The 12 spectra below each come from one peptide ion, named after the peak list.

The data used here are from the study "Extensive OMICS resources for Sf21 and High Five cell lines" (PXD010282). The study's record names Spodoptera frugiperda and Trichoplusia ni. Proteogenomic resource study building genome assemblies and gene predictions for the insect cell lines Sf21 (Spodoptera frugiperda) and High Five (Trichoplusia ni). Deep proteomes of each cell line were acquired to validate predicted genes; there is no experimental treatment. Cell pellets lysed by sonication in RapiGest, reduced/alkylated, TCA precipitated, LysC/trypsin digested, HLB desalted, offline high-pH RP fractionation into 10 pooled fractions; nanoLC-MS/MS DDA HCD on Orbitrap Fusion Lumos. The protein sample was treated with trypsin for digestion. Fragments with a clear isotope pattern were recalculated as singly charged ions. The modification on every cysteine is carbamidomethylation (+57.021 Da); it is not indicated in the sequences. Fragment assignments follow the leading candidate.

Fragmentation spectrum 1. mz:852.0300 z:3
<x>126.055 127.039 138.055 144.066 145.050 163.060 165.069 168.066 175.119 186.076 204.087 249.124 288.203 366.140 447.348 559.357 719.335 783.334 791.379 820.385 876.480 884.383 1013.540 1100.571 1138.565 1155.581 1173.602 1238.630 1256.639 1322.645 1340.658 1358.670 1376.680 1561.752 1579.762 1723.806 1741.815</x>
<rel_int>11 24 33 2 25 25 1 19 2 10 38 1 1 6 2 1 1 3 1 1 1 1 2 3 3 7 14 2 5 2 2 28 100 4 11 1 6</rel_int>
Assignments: ox HexNAc fragment 138.055 | ox HexNAc fragment 144.066 | ox HexNAc-2H2O 168.066 | y1+ 175.119 | ox HexNAc-H2O 186.076 | ox HexNAc 204.087 | a2+ 249.124 | y2+ 288.203 | ox HexHexNAc 366.140 | y5+ 559.357 | Y0+ 1173.602 | Y1+ 1376.680 | Y2+ 1579.762 | Y3+ 1741.815
Matches:
- EFSHN(+1378.48)ATVLR isolated at M+2, fairly confident, 90%
Molecular formula: C103H166N18O56
Share of listed intensity explained: 61%
Bonds covered: 3 of 9

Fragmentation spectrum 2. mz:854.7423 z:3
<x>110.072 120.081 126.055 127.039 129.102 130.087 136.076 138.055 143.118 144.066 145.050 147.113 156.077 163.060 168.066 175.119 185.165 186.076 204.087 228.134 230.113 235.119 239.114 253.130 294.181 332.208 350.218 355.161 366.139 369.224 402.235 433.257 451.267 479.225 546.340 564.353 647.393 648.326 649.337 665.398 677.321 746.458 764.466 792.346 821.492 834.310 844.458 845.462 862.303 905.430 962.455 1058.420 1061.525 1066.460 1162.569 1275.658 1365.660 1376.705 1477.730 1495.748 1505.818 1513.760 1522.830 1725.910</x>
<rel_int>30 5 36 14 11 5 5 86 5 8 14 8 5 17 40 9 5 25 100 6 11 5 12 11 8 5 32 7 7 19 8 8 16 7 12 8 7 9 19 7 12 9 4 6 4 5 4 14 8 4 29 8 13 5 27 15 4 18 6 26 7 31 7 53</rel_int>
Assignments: imm. H 110.072 | ox HexNAc fragment 138.055 | ox HexNAc fragment 144.066 | ox HexNAc-2H2O 168.066 | y1+ 175.119 | a2+ 185.165 | ox HexNAc-H2O 186.076 | ox HexNAc 204.087 | internal-HT 239.114 | b3-H2O+ 332.208 | b3+ 350.218 | ox HexHexNAc 366.139 | b4-H2O+ 433.257 | b4+ 451.267 | b5-H2O+ 546.340 | b5+ 564.353 | b6-H2O+ 647.393 | b6+ 665.398 | b7-H2O+ 746.458 | b7+ 764.466 | b8+ 821.492 | Y0+ 1522.830 | Y1+ 1725.910
Matches:
- VIHTLTVGIDNANR, glycosylated (about 1038 Da of glycan, composition uncertain), taking the precursor as the M+1 isotope peak, fairly confident, 90%

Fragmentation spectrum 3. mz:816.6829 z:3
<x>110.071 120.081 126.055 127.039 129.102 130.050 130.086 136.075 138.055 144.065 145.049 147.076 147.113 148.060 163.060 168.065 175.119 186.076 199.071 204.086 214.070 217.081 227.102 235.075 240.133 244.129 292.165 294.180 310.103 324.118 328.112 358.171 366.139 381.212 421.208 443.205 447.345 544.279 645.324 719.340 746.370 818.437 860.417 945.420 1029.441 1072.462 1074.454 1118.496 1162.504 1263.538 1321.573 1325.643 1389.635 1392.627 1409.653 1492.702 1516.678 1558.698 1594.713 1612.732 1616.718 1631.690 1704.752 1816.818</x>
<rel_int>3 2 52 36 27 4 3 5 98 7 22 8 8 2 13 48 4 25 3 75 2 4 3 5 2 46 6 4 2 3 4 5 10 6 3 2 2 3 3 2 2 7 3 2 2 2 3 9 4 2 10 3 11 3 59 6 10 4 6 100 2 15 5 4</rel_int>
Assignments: imm. F 120.081 | y1-H2O+ 129.102 | y1-NH3+ 130.086 | imm. Y 136.075 | ox HexNAc fragment 138.055 | ox HexNAc fragment 144.065 | y1+ 147.113 | ox HexNAc-2H2O 168.065 | ox HexNAc-H2O 186.076 | ox HexNAc 204.086 | b2+ 292.165 | y2+ 294.180 | ox HexHexNAc 366.139 | y3+ 381.212 | b3+ 421.208 | y4+ 544.279 | y5+ 645.324 | y6+ 746.370 | y7+ 860.417 | b8+ 1029.441 | y9+ 1118.496 | b10+ 1263.538 | Y0+ 1409.653 | Y1+ 1612.732
Matches:
- YKEENTTYSFK carrying about 1038 Da of N-glycan of unsettled composition, fairly confident, 90%

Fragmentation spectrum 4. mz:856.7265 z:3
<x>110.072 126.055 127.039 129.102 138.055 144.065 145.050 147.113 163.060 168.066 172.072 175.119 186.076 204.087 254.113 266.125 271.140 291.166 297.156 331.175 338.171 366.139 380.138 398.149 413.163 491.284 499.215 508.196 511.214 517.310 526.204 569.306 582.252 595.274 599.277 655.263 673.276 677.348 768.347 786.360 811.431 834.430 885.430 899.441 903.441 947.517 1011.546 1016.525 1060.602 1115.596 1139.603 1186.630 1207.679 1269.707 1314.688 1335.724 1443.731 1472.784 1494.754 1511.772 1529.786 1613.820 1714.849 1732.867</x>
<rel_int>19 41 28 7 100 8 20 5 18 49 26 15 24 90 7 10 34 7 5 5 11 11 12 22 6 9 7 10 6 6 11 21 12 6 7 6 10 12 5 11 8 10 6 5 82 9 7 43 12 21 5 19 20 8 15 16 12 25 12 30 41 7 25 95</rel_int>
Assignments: imm. H 110.072 | ox HexNAc fragment 138.055 | ox HexNAc fragment 144.065 | ox HexNAc-2H2O 168.066 | y1+ 175.119 | ox HexNAc-H2O 186.076 | ox HexNAc 204.087 | internal-HQ 266.125 | ox HexHexNAc 366.139 | b3-H2O+ 380.138 | b3+ 398.149 | b4-H2O+ 508.196 | y4+ 517.310 | b4+ 526.204 | b5-H2O+ 655.263 | b5+ 673.276 | b6-H2O+ 768.347 | b6+ 786.360 | b7+ 899.441 | y10+ 1269.707 | Y0+ 1529.786 | Y1+ 1732.867
Matches:
- EMHQFLIN(+1038.38)QTLR, fairly confident, 90%
Molecular formula: C107H174N22O48S
Error: +0.2 ppm
Share of listed intensity explained: 45%
Bonds covered: 8 of 11

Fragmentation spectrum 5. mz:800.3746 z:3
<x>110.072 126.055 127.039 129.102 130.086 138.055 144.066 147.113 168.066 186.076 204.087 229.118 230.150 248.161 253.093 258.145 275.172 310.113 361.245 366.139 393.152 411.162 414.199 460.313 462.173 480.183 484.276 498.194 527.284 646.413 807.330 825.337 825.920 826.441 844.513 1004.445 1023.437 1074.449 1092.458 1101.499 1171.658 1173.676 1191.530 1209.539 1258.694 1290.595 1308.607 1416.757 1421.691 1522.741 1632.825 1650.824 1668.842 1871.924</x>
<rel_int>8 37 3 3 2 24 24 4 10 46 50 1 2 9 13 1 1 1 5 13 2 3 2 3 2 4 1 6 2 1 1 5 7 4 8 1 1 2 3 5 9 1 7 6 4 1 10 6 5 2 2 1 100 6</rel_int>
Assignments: imm. H 110.072 | y1-H2O+ 129.102 | y1-NH3+ 130.086 | ox HexNAc fragment 138.055 | ox HexNAc fragment 144.066 | y1+ 147.113 | ox HexNAc-2H2O 168.066 | ox HexNAc-H2O 186.076 | ox HexNAc 204.087 | y2-H2O+ 230.150 | y2+ 248.161 | b2+ 253.093 | b3+ 310.113 | y3+ 361.245 | ox HexHexNAc 366.139 | b4-H2O+ 393.152 | b4+ 411.162 | y4+ 460.313 | b5-H2O+ 480.183 | internal-PTSVV 484.276 | b5+ 498.194 | y6+ 646.413 | b8-H2O+ 807.330 | b8+ 825.337 | y8+ 844.513 | b10+ 1023.437 | b11-H2O+ 1092.458 | y11+ 1171.658 | b12-H2O+ 1191.530 | b12+ 1209.539 | y12+ 1258.694 | b13-H2O+ 1290.595 | b13+ 1308.607 | y14+ 1416.757 | b14+ 1421.691 | b15+ 1522.741 | Y0+ 1668.842 | Y1+ 1871.924
Matches:
- HDGTSPTEPTSVVITK, carrying O-linked sugar of composition HexNAc2Hex2 (+730.264 Da) at an undetermined site, fairly confident, 90%

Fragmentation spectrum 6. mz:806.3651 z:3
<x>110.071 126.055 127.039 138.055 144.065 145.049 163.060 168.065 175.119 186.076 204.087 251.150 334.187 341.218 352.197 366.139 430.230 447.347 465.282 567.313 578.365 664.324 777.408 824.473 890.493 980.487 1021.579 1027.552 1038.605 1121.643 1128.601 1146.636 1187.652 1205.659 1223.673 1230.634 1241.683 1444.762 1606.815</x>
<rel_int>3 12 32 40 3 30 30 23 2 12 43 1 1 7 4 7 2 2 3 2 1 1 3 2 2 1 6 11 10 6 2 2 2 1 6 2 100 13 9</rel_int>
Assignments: imm. H 110.071 | ox HexNAc fragment 138.055 | ox HexNAc fragment 144.065 | ox HexNAc-2H2O 168.065 | y1+ 175.119 | ox HexNAc-H2O 186.076 | ox HexNAc 204.087 | internal-HL 251.150 | b3-H2O+ 334.187 | internal-LIN 341.218 | b3+ 352.197 | ox HexHexNAc 366.139 | b4+ 465.282 | b5+ 578.365 | y7+ 824.473 | Y0+ 1038.605 | Y1+ 1241.683 | Y2+ 1444.762 | Y3+ 1606.815
Matches:
- LTHLIN(+1378.48)ATR, fairly confident, 90%
Molecular formula: C97H165N17O53
Error: -0.2 ppm
Share of listed intensity explained: 65%
Bonds covered: 5 of 8

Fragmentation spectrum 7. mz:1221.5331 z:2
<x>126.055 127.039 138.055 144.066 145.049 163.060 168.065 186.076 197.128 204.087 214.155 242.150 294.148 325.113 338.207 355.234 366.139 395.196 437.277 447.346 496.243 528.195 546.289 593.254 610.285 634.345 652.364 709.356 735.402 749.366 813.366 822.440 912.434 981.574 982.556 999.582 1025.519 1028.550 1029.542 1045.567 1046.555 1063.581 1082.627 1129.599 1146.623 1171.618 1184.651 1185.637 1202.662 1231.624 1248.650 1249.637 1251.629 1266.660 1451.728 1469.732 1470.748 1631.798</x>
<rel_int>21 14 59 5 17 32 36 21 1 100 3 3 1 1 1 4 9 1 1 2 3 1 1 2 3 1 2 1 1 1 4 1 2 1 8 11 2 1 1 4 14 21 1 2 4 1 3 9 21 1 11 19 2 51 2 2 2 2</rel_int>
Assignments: ox HexNAc fragment 138.055 | ox HexNAc fragment 144.066 | ox HexNAc-2H2O 168.065 | ox HexNAc-H2O 186.076 | ox HexNAc 204.087 | a2+ 214.155 | b2+ 242.150 | y2+ 294.148 | b3-NH3+ 338.207 | b3+ 355.234 | ox HexHexNAc 366.139 | y3+ 395.196 | b4-NH3+ 437.277 | y4+ 496.243 | ox Hex2HexNAc 528.195 | y5-CH4SO+ 546.289 | y5-NH3+ 593.254 | y5+ 610.285 | b6-NH3+ 652.364 | y6+ 709.356 | y7+ 822.440 | Y0+ 1063.581 | Y1+ 1266.660 | Y2+ 1469.732 | Y2+ iso1 1470.748 | Y3+ 1631.798
Matches:
- QLLVN(+1378.48)TTM(+15.99)K, fairly confident, 90%
Molecular formula: C97H168N14O55S
Error: +0.7 ppm
Share of listed intensity explained: 61%
Bonds covered: 6 of 8

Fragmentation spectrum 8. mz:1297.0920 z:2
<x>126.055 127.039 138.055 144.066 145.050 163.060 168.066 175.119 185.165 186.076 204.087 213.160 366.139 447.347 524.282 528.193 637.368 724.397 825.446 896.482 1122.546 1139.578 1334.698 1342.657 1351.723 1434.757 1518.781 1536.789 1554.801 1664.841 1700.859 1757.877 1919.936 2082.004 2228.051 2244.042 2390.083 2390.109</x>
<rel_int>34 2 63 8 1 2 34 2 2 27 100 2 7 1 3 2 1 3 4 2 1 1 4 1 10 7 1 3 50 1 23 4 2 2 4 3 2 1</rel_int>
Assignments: ox HexNAc fragment 138.055 | ox HexNAc fragment 144.066 | ox HexNAc-2H2O 168.066 | y1+ 175.119 | a2+ 185.165 | ox HexNAc-H2O 186.076 | ox HexNAc 204.087 | b2+ 213.160 | ox HexHexNAc 366.139 | y4+ 524.282 | ox Hex2HexNAc 528.193 | y5+ 637.368 | y6+ 724.397 | y7+ 825.446 | y8+ 896.482 | y10-NH3+ 1122.546 | y10+ 1139.578 | Y0+ 1351.723 | Y1+ 1554.801 | Y1+Fuc+ 1700.859 | Y2+ 1757.877 | Y3+ 1919.936 | Y4+ 2082.004 | Y5+ 2244.042
Matches:
- LVEN(+1241.45)ATSLSYVR, fairly confident, 90%
Molecular formula: C107H177N19O54
Error: +0.2 ppm
Share of listed intensity explained: 84%
Bonds covered: 7 of 11
Organism: Spodoptera frugiperda

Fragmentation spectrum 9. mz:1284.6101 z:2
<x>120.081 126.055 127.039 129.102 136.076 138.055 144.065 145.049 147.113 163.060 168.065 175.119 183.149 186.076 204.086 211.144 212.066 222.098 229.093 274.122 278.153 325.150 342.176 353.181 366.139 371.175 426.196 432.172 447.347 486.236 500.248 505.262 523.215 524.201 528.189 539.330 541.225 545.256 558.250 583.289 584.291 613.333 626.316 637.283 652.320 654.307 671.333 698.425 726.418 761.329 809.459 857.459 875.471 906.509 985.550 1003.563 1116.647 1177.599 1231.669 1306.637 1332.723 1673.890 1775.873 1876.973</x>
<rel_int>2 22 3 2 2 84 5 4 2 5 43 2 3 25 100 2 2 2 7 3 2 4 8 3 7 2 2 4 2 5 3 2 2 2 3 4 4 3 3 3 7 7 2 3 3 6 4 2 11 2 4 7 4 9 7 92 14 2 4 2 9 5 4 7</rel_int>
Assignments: imm. F 120.081 | y1-H2O+ 129.102 | ox HexNAc fragment 138.055 | ox HexNAc fragment 144.065 | y1+ 147.113 | ox HexNAc-2H2O 168.065 | internal-LP-CO 183.149 | ox HexNAc-H2O 186.076 | ox HexNAc 204.086 | internal-LP 211.144 | b2-NH3+ 212.066 | b2+ 229.093 | y2+ 278.153 | b3-NH3+ 325.150 | b3+ 342.176 | internal-PPGT 353.181 | ox HexHexNAc 366.139 | b4-NH3+ 426.196 | internal-PPGTF 500.248 | ox Hex2HexNAc 528.189 | b5-NH3+ 541.225 | b5+ 558.250 | internal-PPGTFL 613.333 | b6-NH3+ 654.307 | b6+ 671.333 | y7+ 809.459 | y8+ 906.509 | y9-H2O+ 985.550 | y9+ 1003.563 | y10+ 1116.647 | y11+ 1231.669 | y12+ 1332.723 | Y0+ 1673.890 | Y1+ 1876.973
Matches:
- NN(+892.32)ITDLPPGTFLLMK isolated at M+2, fairly confident, 90%
Molecular formula: C110H180N20O47S
Share of listed intensity explained: 81%
Bonds covered: 9 of 14

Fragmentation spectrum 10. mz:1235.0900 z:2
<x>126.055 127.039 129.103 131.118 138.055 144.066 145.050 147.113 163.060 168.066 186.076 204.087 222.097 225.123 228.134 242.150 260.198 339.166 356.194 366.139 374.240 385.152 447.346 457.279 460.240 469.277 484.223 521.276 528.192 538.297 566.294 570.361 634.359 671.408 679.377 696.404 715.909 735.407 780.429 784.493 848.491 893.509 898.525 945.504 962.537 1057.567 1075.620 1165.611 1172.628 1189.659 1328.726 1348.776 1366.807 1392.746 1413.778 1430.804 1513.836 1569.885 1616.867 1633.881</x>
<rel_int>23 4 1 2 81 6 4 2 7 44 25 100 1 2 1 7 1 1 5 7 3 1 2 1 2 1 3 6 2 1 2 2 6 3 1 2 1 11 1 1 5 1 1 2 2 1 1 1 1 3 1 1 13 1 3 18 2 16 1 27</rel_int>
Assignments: y1-H2O+ 129.103 | ox HexNAc fragment 138.055 | ox HexNAc fragment 144.066 | y1+ 147.113 | ox HexNAc-2H2O 168.066 | ox HexNAc-H2O 186.076 | ox HexNAc 204.087 | b2-NH3+ 225.123 | internal-NL 228.134 | b2+ 242.150 | y2+ 260.198 | b3-NH3+ 339.166 | b3+ 356.194 | ox HexHexNAc 366.139 | y3+ 374.240 | y4-CH4SO+ 457.279 | b4+ 469.277 | y4+ 521.276 | ox Hex2HexNAc 528.192 | b5-NH3+ 566.294 | y5-CH4SO+ 570.361 | y5+ 634.359 | y6-CH4SO+ 671.408 | b6-NH3+ 679.377 | b6+ 696.404 | Y0++ 715.909 | y6+ 735.407 | b7-NH3+ 780.429 | y7-CH4SO+ 784.493 | y7+ 848.491 | b8-NH3+ 893.509 | y8-NH3+ 945.504 | y8+ 962.537 | b9+ 1057.567 | y9+ 1075.620 | y10-NH3+ 1172.628 | y10+ 1189.659 | Y0+ 1430.804 | Y1+ 1633.881
Matches:
- LQNLNLTLM(+15.99)NLK plus an N-glycan near 1038 Da; its composition is open, fairly confident, 90%

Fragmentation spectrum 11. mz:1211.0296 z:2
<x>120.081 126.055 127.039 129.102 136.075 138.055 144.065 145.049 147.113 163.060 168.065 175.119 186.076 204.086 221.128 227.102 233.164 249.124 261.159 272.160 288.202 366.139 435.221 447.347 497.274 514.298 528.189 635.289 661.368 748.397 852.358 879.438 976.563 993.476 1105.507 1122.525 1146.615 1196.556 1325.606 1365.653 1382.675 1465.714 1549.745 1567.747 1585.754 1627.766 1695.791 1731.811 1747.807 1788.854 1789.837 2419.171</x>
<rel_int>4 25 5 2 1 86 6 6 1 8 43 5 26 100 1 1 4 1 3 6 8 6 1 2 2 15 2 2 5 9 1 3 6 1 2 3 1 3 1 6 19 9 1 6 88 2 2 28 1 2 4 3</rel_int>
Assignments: imm. F 120.081 | ox HexNAc fragment 138.055 | ox HexNAc fragment 144.065 | ox HexNAc-2H2O 168.065 | y1+ 175.119 | ox HexNAc-H2O 186.076 | ox HexNAc 204.086 | internal-PE 227.102 | a2+ 233.164 | b2+ 261.159 | y2+ 288.202 | ox HexHexNAc 366.139 | y4-NH3+ 497.274 | y4+ 514.298 | ox Hex2HexNAc 528.189 | b5+ 635.289 | y5+ 661.368 | y6+ 748.397 | b7-NH3+ 852.358 | y7+ 879.438 | y8+ 993.476 | y9+ 1122.525 | Y0+ 1382.675 | Y1+ 1585.754 | Y1+Fuc+ 1731.811
Matches:
- IFEN(+1038.38)MSFPELR, fairly confident, 90%
Molecular formula: C103H161N17O47S
Error: -0.2 ppm
Share of listed intensity explained: 81%
Bonds covered: 8 of 10

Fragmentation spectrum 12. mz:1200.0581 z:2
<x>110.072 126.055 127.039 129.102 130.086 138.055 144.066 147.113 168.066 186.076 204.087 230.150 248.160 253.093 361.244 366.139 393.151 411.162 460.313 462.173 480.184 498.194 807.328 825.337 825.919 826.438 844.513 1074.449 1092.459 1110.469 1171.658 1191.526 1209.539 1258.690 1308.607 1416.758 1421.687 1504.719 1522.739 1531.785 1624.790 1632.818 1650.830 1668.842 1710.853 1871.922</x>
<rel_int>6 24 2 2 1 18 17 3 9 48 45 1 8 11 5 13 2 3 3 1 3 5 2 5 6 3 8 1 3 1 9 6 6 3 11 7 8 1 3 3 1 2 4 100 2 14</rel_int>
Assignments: imm. H 110.072 | y1-H2O+ 129.102 | y1-NH3+ 130.086 | ox HexNAc fragment 138.055 | ox HexNAc fragment 144.066 | y1+ 147.113 | ox HexNAc-2H2O 168.066 | ox HexNAc-H2O 186.076 | ox HexNAc 204.087 | y2-H2O+ 230.150 | y2+ 248.160 | b2+ 253.093 | y3+ 361.244 | ox HexHexNAc 366.139 | b4-H2O+ 393.151 | b4+ 411.162 | y4+ 460.313 | b5-H2O+ 480.184 | b5+ 498.194 | b8-H2O+ 807.328 | b8+ 825.337 | y8+ 844.513 | b11-H2O+ 1092.459 | b11+ 1110.469 | y11+ 1171.658 | b12-H2O+ 1191.526 | b12+ 1209.539 | y12+ 1258.690 | b13+ 1308.607 | y14+ 1416.758 | b14+ 1421.687 | b15-H2O+ 1504.719 | b15+ 1522.739 | y15+ 1531.785 | Y0+ 1668.842 | Y1+ 1871.922
Matches:
- HDGTSPTEPTSVVITK, carrying O-linked sugar of composition HexNAc2Hex2 (+730.264 Da) at an undetermined site, fairly confident, 90%